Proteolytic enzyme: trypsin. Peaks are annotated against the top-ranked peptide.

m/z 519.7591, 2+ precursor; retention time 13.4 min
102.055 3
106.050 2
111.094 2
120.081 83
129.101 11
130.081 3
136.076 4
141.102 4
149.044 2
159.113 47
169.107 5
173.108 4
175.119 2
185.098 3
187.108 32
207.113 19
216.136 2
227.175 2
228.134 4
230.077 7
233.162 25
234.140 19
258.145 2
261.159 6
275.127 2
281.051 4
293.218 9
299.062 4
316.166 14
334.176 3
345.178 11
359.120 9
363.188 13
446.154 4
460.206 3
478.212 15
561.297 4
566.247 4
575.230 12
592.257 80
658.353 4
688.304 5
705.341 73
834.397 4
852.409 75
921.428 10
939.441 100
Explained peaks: 363.188 y3 +ESK | 478.212 y4 +D | 592.257 y5 +N | 705.341 y6 +I | 852.409 y7 +F | 939.441 y8 +S | 187.108 b2 +VS | 334.176 b3 +F | 561.297 b5 +IN | 129.101 y1-H2O | 216.136 y2-H2O | 345.178 y3-H2O | 460.206 y4-H2O | 575.230 y5-NH3 | 834.397 y7-H2O | 921.428 y8-H2O | 316.166 b3-H2O | 159.113 a2 | 228.134 int. IN | 230.077 int. ND | 261.159 int. FI | 359.120 int. NDE | 446.154 int. NDES | 102.055 imm(E) | 120.081 imm(F)
Sequence: VSFINDESK
Estimated confidence: firm
Competing matches: -
PTMs: none
Elemental formula: C45H71N11O17
Bond coverage: 6 of 8
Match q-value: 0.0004
Neutral mass: 1037.504 Da